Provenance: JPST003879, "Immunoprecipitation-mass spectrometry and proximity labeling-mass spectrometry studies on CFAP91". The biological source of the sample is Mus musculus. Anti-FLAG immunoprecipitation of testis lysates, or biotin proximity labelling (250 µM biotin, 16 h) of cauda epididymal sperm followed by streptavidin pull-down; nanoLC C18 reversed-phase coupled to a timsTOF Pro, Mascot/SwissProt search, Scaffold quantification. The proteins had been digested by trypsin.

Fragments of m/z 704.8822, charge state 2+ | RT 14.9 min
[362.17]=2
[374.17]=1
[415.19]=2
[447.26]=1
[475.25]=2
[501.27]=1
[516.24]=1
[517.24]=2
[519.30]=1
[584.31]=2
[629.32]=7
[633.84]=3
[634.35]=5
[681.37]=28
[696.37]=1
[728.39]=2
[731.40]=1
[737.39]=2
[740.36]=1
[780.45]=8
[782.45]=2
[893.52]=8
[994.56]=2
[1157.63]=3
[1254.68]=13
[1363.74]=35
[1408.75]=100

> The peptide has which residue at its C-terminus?
It is arginine (R).

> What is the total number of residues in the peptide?
It contains 11 residues.

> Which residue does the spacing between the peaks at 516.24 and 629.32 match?
The residue matching the gap of 113.08 is leucine or isoleucine (L/I), residue mass 113.08.

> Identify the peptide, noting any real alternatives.
[+57.0215]-PPYTIVYFPVR [90%]

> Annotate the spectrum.
681.37 y5 | 893.52 y7 | 447.26 y7^2 | 994.56 y8 | 1157.63 y9 | 1254.68 y10 | 415.19 b3 | 516.24 b4 | 629.32 b5 | 728.39 b6 | 501.27 y4-17 | 696.37 parent-17^2 | 1408.75 parent | 362.17 int(PYT) | 475.25 int(PYTI)

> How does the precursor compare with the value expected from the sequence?
With a calculated m/z of 704.8848, the error comes to -3.7 ppm.